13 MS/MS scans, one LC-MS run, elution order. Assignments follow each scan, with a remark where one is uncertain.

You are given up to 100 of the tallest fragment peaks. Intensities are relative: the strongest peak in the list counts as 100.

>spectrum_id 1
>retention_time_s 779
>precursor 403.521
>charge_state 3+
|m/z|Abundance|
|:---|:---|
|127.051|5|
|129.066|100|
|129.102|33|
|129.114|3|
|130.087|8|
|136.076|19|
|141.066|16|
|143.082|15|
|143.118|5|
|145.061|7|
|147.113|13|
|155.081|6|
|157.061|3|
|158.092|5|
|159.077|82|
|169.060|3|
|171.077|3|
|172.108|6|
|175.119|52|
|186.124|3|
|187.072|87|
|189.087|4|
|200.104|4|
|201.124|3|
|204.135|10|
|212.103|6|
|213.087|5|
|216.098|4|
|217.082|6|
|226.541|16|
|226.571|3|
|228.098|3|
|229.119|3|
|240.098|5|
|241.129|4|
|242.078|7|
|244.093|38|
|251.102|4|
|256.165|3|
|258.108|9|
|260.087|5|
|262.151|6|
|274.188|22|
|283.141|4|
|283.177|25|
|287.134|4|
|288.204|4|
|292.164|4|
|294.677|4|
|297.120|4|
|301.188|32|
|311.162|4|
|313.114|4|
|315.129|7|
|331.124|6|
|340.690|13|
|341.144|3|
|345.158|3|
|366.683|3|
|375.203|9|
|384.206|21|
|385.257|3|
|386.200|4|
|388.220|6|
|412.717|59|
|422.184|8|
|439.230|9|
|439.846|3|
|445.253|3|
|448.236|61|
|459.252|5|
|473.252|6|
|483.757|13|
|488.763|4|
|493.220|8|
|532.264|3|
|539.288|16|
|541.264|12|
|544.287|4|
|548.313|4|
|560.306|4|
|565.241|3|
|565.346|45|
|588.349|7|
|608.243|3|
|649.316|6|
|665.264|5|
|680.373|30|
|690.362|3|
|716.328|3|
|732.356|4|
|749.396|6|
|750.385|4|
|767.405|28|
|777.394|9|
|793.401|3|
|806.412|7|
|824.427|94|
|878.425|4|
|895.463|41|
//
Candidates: {"KSWAAGDAC[Carbamidomethyl]SR": 0.90}
Modified residues: carbamidomethylation on C9; Monoisotopic mass: 1207.5404 Da; Bonds covered: 7 of 10
Interpreted peaks:
ion	m/z
imm(R)	129.114
y1-NH3	158.092
y1	175.119
y2	262.151
b3-H2O	384.206
y3	422.184
a4	445.253
b4	473.252
y4	493.220
b5	544.287
y5	608.243
y6	665.264
b7	716.328
Another precursor seems to contribute: MTRPYTASPGK (3+, m/z 403.54): y1 147.113, y2 204.135, y3 301.188, y4 388.220, y6 560.306, b5 649.316

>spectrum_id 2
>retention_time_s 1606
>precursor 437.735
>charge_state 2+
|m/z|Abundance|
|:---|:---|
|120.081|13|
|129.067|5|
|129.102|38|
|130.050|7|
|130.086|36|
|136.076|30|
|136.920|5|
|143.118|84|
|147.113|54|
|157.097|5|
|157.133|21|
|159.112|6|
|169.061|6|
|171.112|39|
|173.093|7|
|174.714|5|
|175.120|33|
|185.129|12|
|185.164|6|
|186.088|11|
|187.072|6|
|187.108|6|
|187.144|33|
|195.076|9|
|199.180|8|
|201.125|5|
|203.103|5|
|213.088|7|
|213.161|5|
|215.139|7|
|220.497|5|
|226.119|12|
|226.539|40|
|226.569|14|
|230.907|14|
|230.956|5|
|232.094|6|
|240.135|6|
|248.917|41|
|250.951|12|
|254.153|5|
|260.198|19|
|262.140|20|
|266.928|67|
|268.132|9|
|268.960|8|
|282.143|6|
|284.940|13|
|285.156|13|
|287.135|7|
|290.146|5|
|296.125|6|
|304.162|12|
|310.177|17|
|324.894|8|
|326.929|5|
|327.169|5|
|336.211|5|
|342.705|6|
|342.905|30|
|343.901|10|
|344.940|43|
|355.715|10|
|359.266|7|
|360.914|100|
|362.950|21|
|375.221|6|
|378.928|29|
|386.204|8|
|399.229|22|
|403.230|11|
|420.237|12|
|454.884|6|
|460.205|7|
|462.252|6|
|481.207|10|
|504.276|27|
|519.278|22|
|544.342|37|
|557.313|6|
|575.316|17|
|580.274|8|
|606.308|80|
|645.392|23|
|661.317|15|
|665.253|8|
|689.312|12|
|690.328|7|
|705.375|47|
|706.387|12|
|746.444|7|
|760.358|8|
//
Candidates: {"EGLATIDR": 0.90}
Modified residues: none; Monoisotopic mass: 873.4556 Da; Bonds covered: 6 of 7
Interpreted peaks:
ion	m/z
b2-H2O	169.061
y1	175.120
b2	187.072
b3-H2O	282.143
y2	290.146
y3-NH3	386.204
y3	403.230
y4	504.276
y5-H2O	557.313
y5	575.316

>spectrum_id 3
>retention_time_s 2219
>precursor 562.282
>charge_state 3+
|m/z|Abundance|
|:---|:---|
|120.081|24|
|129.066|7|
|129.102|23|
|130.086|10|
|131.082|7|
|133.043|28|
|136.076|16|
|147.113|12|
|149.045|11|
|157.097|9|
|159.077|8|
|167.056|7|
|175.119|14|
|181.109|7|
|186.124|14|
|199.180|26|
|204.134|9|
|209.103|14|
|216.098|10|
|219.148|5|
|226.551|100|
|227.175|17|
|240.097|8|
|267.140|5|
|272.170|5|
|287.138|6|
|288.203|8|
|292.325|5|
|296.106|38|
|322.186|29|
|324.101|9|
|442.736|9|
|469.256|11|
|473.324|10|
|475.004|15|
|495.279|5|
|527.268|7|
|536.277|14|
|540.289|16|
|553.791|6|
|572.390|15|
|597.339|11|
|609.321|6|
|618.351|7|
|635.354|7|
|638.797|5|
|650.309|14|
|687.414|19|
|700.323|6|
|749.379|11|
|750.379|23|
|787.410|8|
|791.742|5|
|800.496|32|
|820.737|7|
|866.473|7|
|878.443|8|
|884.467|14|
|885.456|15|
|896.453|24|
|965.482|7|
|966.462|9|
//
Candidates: {"HAFLAC[Carbamidomethyl]TPGIHMTTK": 0.99}
Modified residues: carbamidomethylation on C6; Monoisotopic mass: 1683.8225 Da; Bonds covered: 7 of 14; Protein match: Altered inheritance of mitochondria protein 24, mitochondrial (FOMPIDRAFT_38645, S8FTD1)
Interpreted peaks:
ion	m/z
imm(F)	120.081
y1-H2O	129.102
y1-NH3	130.086
imm(C(cam))	133.043
y1	147.113
a2	181.109
b2	209.103
y8^2+	442.736
b4	469.256
b5	540.289
b6	700.323
y7	787.410
y8	884.467

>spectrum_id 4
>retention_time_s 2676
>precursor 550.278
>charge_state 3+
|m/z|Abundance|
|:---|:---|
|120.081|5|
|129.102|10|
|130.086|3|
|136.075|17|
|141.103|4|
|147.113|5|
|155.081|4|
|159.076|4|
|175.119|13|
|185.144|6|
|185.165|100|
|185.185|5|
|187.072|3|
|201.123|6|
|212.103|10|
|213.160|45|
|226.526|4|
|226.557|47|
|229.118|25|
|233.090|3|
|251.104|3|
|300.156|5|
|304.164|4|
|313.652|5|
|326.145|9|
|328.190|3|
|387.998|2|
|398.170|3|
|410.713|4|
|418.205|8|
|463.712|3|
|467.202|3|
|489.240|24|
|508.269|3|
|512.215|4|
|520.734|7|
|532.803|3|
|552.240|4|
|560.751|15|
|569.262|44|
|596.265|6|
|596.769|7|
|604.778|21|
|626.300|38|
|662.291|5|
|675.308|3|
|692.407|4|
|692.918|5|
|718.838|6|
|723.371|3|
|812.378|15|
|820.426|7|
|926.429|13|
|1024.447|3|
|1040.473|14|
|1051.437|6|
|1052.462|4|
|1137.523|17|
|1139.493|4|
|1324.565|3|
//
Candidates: {"LVDLAEDSGSMDRIK": 0.90}
Modified residues: none; Monoisotopic mass: 1647.8138 Da; Bonds covered: 5 of 14; Protein match: mRNA 3'-end-processing protein RNA14 (DAEQUDRAFT_754000, A0A165UAC5)
Interpreted peaks:
ion	m/z
y1-H2O	129.102
y1-NH3	130.086
y1	147.113
a2	185.165
int(DL-CO)	201.123
b2	213.160
int(DL)	229.118
int(DLA)	300.156
b3	328.190
y10-NH3^2+	560.751
y10^2+	569.262
y11-NH3^2+	596.265
y11-NH3^2+ iso1	596.769
y11^2+	604.778
y13^2+	718.838
y10	1137.523

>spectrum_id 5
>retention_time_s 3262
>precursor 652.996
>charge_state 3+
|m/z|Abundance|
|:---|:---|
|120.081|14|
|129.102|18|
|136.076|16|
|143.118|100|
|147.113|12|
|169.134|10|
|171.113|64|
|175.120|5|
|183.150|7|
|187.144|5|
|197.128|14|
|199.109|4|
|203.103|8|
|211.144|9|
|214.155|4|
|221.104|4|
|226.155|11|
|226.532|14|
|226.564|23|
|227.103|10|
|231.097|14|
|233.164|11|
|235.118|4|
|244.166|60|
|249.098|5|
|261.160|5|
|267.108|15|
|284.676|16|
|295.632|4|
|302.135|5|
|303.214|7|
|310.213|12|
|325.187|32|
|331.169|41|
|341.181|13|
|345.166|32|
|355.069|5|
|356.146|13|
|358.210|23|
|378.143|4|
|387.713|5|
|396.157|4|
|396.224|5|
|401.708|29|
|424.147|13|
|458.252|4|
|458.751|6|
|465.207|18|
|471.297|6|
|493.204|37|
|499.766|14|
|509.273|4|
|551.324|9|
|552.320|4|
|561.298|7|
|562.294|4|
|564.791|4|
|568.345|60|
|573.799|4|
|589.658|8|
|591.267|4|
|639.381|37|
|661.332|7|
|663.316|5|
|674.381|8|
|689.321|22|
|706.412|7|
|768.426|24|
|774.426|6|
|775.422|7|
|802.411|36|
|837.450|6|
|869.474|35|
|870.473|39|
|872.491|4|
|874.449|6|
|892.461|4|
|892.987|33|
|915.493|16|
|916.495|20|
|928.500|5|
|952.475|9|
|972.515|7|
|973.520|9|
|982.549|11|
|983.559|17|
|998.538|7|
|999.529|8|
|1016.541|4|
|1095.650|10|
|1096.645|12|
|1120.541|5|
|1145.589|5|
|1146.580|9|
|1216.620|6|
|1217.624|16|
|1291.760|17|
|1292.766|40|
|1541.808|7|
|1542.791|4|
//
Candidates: {"LFMKEDQLDYLEEKR": 0.90}
Modified residues: none; Monoisotopic mass: 1955.9663 Da; Bonds covered: 7 of 14; Protein match: Histidine kinase/HSP90-like ATPase domain-containing protein (FOMPIDRAFT_1109676, S8EQ62)
Interpreted peaks:
ion	m/z
imm(F)	120.081
imm(Y)	136.076
y1	175.120
a2	233.164
b2	261.160
y2	303.214
y4	561.298
y5	674.381
y6	837.450
y7	952.475
b9	1120.541
Another precursor seems to contribute: VAPEEHPVLLTEAPLNPK (3+, m/z 652.03): y1 147.113, b2 171.113, y2 244.166, y3 358.210, y5 568.345, y6 639.381, y7 768.426, y8 869.474, b9 972.515, y12 1291.760

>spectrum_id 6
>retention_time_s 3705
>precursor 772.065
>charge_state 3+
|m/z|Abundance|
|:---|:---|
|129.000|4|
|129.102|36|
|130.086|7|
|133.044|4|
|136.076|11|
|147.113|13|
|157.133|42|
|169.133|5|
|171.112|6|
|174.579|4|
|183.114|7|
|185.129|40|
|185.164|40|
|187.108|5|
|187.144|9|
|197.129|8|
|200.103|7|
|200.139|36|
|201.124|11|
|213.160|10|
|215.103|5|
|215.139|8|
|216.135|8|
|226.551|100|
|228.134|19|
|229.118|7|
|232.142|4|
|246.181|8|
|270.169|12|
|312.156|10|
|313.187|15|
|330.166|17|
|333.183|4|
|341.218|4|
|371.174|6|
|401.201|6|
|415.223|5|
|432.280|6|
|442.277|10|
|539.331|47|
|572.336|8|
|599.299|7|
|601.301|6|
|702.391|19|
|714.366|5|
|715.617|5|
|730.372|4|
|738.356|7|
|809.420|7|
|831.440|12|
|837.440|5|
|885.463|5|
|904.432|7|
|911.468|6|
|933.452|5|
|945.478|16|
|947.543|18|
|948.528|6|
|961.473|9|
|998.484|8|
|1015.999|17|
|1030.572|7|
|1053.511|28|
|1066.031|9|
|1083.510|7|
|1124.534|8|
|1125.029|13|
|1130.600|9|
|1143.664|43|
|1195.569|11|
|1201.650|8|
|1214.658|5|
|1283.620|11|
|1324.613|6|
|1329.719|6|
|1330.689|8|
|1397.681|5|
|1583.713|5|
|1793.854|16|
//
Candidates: {"ALVDENTLQEAGVKDGDELAVK": 0.90}
Modified residues: none; Monoisotopic mass: 2313.1700 Da; Bonds covered: 7 of 21; Protein match: very-long-chain enoyl-CoA reductase (FOMPIDRAFT_1021388, S8G5Y4)
Interpreted peaks:
ion	m/z
y1-H2O	129.102
y1-NH3	130.086
y1	147.113
a2	157.133
b2	185.129
y2	246.181
y7-NH3	714.366
y19^2+	1015.999
y11	1130.600
y12	1201.650
y13	1330.689
Another precursor seems to contribute: ITDAPVTETAIATLK (2+, m/z 772.43): b2 215.139, b3 330.166, b4 401.201, y4 432.280, y9 947.543, y11 1143.664, y13 1329.719

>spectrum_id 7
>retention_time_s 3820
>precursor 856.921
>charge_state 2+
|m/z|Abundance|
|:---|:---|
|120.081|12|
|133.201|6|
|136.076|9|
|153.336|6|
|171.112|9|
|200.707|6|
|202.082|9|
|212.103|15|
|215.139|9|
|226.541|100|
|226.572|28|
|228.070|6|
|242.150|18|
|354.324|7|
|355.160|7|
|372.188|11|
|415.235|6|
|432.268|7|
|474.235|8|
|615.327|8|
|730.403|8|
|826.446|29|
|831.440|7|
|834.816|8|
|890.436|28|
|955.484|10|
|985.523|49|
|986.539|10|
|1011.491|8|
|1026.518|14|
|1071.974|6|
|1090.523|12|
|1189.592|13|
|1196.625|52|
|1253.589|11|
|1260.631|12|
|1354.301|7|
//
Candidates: {"GLAFAYAEPEGM[Oxidation]VVSR": 0.90}
Modified residues: oxidation on M12; Monoisotopic mass: 1711.8240 Da; Bonds covered: 5 of 15
Interpreted peaks:
ion	m/z
imm(F)	120.081
imm(Y)	136.076
b2	171.112
b3	242.150
y8-CH4SO	826.446
y8	890.436
y9-CH4SO	955.484
y10-CH4SO	1026.518
y10	1090.523
y11-CH4SO	1189.592
y11	1253.589
y12-CH4SO	1260.631

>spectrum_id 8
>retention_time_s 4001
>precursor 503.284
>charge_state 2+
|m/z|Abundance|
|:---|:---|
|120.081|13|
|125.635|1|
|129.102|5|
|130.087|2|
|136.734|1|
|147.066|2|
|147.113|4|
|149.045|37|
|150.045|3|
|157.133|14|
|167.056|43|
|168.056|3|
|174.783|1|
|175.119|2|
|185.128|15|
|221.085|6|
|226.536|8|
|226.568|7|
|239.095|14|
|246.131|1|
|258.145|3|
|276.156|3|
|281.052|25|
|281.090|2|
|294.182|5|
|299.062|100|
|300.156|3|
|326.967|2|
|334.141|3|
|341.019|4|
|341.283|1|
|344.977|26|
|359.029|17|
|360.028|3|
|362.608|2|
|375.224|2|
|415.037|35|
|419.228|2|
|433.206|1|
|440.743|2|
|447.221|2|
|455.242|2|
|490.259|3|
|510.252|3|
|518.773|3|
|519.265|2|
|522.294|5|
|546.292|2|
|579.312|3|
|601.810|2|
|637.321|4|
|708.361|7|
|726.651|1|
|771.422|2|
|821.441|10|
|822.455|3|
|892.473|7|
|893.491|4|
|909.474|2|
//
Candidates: {"IALADFVEK": 0.99}
Modified residues: none; Monoisotopic mass: 1004.5542 Da; Bonds covered: 8 of 8; Protein match: Enoyl reductase (ER) domain-containing protein (FOMPIDRAFT_1116715, S8EJ12)
Interpreted peaks:
ion	m/z
imm(F)	120.081
y1-H2O	129.102
y1-NH3	130.087
y1	147.113
a2	157.133
b2	185.128
y2-H2O	258.145
y2	276.156
y3	375.224
y4	522.294
y5	637.321
y6	708.361
y7	821.441
y8	892.473

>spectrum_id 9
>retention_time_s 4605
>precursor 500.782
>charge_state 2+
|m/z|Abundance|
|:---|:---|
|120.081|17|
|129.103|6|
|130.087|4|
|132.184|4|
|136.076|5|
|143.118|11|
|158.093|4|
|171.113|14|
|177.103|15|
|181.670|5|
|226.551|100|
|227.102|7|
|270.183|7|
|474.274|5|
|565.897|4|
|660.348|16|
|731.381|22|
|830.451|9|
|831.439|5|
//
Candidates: {"GLVAWLEGR": 0.99}
Modified residues: none; Monoisotopic mass: 999.5502 Da; Bonds covered: 4 of 8; Protein match: S-methyl-5'-thioadenosine phosphorylase (FOMPIDRAFT_1163698, S8E3Q6)
Interpreted peaks:
ion	m/z
a2	143.118
y1-NH3	158.093
b2	171.113
b3	270.183
y4	474.274
y5	660.348
y6	731.381
y7	830.451

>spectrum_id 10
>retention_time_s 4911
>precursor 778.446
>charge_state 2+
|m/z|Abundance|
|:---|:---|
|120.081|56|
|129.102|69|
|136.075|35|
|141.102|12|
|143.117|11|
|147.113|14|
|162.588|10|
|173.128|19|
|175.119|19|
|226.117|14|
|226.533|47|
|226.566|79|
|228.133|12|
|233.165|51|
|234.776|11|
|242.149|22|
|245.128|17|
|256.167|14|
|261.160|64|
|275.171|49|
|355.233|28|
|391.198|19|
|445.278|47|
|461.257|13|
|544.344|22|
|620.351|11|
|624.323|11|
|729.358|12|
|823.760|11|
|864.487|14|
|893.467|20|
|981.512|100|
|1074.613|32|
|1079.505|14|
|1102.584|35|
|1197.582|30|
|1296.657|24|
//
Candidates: {"VAALVPGDFALQLNK": 0.90}
Modified residues: none; Monoisotopic mass: 1554.8770 Da; Bonds covered: 5 of 14; Protein match: Uncharacterized protein (FOMPIDRAFT_1116789, S8FY17)
Interpreted peaks:
ion	m/z
imm(F)	120.081
y1-H2O	129.102
a2	143.117
y1	147.113
b3	242.149
int(AAL)	256.167
y2	261.160
b4	355.233
y10	1102.584
Another precursor seems to contribute: IFVTDPTYGFLQR (2+, m/z 778.91): y1 175.119, y5 620.351, y8 981.512, y10 1197.582, y11 1296.657

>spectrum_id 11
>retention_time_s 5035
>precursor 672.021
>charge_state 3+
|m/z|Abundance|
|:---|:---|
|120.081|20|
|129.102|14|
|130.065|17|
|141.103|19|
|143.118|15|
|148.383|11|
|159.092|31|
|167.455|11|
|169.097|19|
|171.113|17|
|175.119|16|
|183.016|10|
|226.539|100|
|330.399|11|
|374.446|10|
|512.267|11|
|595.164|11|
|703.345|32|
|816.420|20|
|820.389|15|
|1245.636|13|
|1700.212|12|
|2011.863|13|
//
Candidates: {"KALTWGLQNWLQEAEAR": 0.60}
Interpreted peaks:
ion	m/z
imm(W)	159.092
y1	175.119
y6	703.345
y7	816.420

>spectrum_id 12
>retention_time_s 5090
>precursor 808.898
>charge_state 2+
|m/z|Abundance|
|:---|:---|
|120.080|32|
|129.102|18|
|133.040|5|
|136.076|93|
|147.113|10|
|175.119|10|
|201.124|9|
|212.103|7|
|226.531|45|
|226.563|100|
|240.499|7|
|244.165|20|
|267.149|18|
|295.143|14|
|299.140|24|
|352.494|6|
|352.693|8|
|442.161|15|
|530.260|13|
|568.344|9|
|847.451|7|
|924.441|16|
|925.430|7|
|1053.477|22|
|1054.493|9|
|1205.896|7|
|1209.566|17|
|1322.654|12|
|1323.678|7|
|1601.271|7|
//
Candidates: {"FFLGVESANMAFAGR": 0.90}
Modified residues: none; Monoisotopic mass: 1615.7817 Da; Bonds covered: 5 of 14; Protein match: SMP-30/Gluconolactonase/LRE-like region domain-containing protein (FOMPIDRAFT_1133117, S8DNY4)
Interpreted peaks:
ion	m/z
imm(F)	120.080
y1	175.119
a2	267.149
b2	295.143
y9	924.441
y10	1053.477
y12	1209.566
y13	1322.654

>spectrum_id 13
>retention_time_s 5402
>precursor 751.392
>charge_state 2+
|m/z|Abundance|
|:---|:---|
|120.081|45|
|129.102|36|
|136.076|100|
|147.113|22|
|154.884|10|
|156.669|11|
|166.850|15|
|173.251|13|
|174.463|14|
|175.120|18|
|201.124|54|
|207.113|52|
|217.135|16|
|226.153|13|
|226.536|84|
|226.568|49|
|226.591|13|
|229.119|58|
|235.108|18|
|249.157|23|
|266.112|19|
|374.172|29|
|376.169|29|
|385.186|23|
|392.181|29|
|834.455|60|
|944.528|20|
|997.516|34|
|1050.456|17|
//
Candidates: {"EVYLYPFMLAQK": 0.90}
Modified residues: none; Monoisotopic mass: 1500.7687 Da; Bonds covered: 5 of 11
Interpreted peaks:
ion	m/z
imm(F)	120.081
y1-H2O	129.102
imm(Y)	136.076
y1	147.113
a2	201.124
b2	229.119
b3-H2O	374.172
int(PFM)	376.169
b3	392.181
y7	834.455
y8	997.516

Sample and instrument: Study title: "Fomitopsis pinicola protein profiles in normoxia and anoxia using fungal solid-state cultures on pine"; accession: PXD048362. organism=Fomitopsis pinicola. Proteins were cut into peptides with trypsin. Measured on Orbitrap Exploris 480.